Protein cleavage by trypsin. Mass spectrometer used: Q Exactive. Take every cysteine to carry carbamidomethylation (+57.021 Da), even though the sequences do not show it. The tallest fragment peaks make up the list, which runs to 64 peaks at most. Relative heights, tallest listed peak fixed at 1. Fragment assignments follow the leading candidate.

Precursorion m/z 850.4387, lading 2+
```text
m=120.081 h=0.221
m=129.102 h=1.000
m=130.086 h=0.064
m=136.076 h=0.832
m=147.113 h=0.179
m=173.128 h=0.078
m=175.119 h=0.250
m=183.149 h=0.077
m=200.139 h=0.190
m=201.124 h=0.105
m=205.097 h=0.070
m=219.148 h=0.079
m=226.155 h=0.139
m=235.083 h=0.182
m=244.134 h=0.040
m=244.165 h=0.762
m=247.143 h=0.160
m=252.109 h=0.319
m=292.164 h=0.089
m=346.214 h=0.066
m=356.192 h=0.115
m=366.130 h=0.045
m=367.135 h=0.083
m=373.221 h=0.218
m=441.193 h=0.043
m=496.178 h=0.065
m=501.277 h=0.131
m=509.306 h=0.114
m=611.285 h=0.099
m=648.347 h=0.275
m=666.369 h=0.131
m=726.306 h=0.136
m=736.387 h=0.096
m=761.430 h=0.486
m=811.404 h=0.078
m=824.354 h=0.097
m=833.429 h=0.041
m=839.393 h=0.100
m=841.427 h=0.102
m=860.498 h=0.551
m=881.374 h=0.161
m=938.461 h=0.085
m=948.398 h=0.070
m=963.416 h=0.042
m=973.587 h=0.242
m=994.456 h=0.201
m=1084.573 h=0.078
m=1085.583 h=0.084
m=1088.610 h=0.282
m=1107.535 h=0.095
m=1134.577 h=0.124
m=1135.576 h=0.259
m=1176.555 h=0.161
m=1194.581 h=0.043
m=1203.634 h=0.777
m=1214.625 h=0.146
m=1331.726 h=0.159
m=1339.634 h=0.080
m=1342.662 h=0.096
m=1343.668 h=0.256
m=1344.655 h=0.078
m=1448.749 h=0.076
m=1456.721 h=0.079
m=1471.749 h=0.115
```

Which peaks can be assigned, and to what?
147.113 y1 +K, 244.165 y2 +P, 1448.749 y13, 252.109 b2 +NH, 367.135 b3 +D, 496.178 b4 +E, 824.354 b7 +TNL, 881.374 b8 +G, 441.193 b8++, 994.456 b9 +I, 1107.535 b10 +L, 1194.581 b11 +S, 1456.721 b13 +YV, 129.102 y1-H2O, 130.086 y1-NH3, 226.155 y2-H2O, 235.083 b2-NH3, 1176.555 b11-H2O, 1339.634 b12-H2O, 841.427 precursor-H2O++, 136.076 Imm-Y

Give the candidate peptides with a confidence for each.
NHDETNLGILSYVPK
Match confidence: very strong
Probable second peptide in the scan: FGYKDDIVLFQPTR (2+, m/z 849.95): 175.119 y1, 205.097 b2, 373.221 y3, 501.277 y4, 611.285 b5, 648.347 y5, 726.306 b6, 761.430 y6, 839.393 b7, 860.498 y7, 938.461 b8, 973.587 y8, 1088.610 y9, 1203.634 y10, 1331.726 y11